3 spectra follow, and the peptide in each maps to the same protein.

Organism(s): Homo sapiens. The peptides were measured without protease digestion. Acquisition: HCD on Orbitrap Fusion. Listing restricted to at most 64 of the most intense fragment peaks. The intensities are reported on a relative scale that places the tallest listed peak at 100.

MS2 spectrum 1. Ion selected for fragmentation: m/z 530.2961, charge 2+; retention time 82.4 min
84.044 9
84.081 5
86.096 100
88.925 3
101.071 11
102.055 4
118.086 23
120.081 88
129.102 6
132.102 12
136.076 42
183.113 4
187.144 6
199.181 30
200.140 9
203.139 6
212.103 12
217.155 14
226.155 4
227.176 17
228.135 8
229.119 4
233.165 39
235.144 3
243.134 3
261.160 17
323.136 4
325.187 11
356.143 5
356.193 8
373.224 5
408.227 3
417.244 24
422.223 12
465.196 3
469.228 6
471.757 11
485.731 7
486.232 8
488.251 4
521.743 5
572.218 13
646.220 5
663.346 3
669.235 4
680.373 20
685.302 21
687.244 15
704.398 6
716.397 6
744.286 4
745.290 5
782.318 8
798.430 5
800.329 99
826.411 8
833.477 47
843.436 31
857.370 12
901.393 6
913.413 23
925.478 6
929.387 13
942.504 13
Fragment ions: y_1 +V = 118.09, y_2 +V = 217.16, y_6 = 704.40, b_2 +NL = 228.14, b_3 +Q = 356.19, b_6 +PNL = 680.37, b_7 +Y = 843.44, b_8 +V = 942.50, b_6-NH3 = 663.35, b_7-NH3 = 826.41, b_8-NH3 = 925.48, a_2 = 200.14, internal PNL = 325.19, internal PNLY = 488.25, Q-NH3 immonium = 84.04, L/I immonium = 86.10, Q immonium = 101.07, Y immonium = 136.08
Hits: {"NLQPNLYVV": "secure"}

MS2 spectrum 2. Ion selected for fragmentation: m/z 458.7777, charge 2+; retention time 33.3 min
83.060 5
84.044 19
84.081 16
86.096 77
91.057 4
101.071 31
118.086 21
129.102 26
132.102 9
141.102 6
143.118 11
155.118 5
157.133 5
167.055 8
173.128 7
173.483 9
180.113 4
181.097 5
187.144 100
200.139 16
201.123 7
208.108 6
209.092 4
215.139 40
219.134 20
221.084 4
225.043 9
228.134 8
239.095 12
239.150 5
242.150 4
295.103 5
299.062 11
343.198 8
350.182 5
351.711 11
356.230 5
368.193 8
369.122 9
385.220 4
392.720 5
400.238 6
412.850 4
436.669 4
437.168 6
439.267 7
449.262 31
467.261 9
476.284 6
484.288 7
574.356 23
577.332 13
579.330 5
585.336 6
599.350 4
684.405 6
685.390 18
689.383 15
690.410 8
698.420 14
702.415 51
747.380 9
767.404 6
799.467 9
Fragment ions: y_1 +V = 118.09, y_2 +T = 219.13, y_6 = 574.36, y_7 +Q = 702.42, y_7^2 = 351.71, b_2 +TL = 215.14, b_3 +Q = 343.20, b_6 +GKA = 599.35, b_7 +V = 698.42, b_8 +T = 799.47, b_8^2 = 400.24, y_2-H2O = 201.12, y_7-H2O = 684.41, y_7-NH3 = 685.39, a_2 = 187.14, internal KA = 200.14, internal LQ = 242.15, internal GKAV = 356.23, internal QGKA = 385.22, Q-NH3 immonium = 84.04, K-NH3 immonium = 84.08, L/I immonium = 86.10, Q immonium = 101.07
Hits: {"TLQGKAVTV": "secure"}

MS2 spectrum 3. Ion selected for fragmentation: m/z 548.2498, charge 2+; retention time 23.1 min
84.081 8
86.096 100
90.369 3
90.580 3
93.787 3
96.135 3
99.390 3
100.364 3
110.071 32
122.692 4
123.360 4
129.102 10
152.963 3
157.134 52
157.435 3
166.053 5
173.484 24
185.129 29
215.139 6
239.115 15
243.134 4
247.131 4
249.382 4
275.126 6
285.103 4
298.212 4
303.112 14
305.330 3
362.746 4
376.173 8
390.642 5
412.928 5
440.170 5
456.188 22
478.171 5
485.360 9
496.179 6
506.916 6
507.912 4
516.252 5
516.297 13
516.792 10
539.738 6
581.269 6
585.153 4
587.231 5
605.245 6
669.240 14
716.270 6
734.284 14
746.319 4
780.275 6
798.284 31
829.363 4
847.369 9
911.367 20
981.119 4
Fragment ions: y_1 +M[Oxidation] = 166.05, y_2 +H = 303.11, y_3 +H = 440.17, y_5 +ND = 669.24, y_6 +E = 798.28, y_7 +I = 911.37, y_7^2 = 456.19, b_2 +AL = 185.13, b_3 +I = 298.21, y_2-CH4SO = 239.12, y_2-H2O = 285.10, y_3-CH4SO = 376.17, y_5-CH4SO = 605.25, y_6-CH4SO = 734.28, y_6-H2O = 780.28, y_6-H2O^2 = 390.64, y_7-CH4SO = 847.37, a_2 = 157.13, parent-CH4SO^2 = 516.25, parent-NH3^2 = 539.74, internal IE-CO = 215.14, internal IE = 243.13, internal HH-CO = 247.13, internal HH = 275.13, internal ENDH = 496.18, L/I immonium = 86.10, H immonium = 110.07
Hits: {"ALIENDHHM[Oxidation]": "secure"}

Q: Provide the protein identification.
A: Glycogen debranching enzyme (AGL, P35573).